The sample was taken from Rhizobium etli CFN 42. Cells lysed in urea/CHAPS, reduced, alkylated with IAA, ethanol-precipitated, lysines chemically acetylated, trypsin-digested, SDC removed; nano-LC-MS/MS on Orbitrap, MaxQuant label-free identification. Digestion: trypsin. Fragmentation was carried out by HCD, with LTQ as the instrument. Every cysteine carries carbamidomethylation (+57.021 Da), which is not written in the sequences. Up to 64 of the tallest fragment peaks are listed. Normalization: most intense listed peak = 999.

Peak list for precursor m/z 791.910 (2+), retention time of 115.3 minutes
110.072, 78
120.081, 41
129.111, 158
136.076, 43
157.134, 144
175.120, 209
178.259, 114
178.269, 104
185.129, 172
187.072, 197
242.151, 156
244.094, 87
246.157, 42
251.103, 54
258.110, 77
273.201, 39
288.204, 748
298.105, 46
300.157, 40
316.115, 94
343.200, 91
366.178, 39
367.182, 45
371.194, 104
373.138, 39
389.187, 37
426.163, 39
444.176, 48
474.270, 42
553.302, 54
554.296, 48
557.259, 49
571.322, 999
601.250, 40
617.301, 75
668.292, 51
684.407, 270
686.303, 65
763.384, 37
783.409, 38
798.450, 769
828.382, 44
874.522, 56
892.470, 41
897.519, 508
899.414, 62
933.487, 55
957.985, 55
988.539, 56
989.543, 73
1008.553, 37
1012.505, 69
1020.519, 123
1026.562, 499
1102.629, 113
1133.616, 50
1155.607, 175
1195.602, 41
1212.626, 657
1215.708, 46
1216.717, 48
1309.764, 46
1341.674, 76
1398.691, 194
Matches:
#1 LAGEGEEVNLPADLR	99%
Mods: none | Molecular formula: C67H111N19O25 | Explained intensity: 78% | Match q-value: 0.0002 | Protein: Probable nitrilotriacetate monooxygenase component B protein (RHE_PF00197, Q2JZ98) | Residues: 252-266 | Organism: Rhizobium etli | Order not shown by the fragments: L1-A2, A12-D13
Peak annotations:
y5: 571.322
y7: 798.450
y2: 288.204
y11: 1212.626
y8: 897.519
y9: 1026.562
y6: 684.407
y1: 175.120
internal GE: 187.072
y13: 1398.691
y10: 1155.607
b2: 185.129
b3: 242.151
a2: 157.134
b4: 371.194
internal EGE: 316.115
a4: 343.200
internal GEG: 244.094
internal AGE: 258.110
y12: 1341.674
b10: 1012.505
b7: 686.303
b9: 899.414
b7-H2O: 668.292
b6: 557.259
y5-NH3: 554.296
internal EGE-H2O: 298.105
y4: 474.270
y11-NH3: 1195.602
internal ADL: 300.157
internal GEGE: 373.138
y9-H2O: 1008.553